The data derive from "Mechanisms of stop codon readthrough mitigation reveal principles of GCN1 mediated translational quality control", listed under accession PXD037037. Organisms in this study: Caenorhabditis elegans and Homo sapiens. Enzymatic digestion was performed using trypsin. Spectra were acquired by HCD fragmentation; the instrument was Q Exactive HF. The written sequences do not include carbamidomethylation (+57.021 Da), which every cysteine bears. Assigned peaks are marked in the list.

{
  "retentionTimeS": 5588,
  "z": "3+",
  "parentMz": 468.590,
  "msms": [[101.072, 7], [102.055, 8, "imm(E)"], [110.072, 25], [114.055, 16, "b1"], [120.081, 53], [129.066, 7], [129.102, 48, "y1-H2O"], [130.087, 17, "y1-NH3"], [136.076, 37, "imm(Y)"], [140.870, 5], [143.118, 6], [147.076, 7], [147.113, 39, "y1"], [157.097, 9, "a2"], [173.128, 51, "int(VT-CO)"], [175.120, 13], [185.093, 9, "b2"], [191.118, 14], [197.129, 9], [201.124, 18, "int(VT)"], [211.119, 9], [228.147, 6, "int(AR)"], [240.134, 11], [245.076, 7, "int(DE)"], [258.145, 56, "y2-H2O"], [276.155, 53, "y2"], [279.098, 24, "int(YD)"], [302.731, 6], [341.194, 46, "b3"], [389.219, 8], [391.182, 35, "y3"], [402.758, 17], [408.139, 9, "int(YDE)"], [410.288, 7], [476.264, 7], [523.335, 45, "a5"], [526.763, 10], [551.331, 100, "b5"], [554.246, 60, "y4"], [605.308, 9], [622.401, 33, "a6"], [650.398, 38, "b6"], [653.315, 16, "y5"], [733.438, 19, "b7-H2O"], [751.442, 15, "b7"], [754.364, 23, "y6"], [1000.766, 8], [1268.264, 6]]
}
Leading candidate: (+42.01)-AARPLVTVYDEK (99%)
Modifications: acetylation on the N-terminus; Formula: C63H102N16O20; Theoretical neutral mass: 1402.7456 Da; Matched intensity: 77%; Protein match: Large ribosomal subunit protein uL4 (rpl-4, O02056); Location: 2-13; Species: Caenorhabditis elegans; Order taken from the database: P4-L5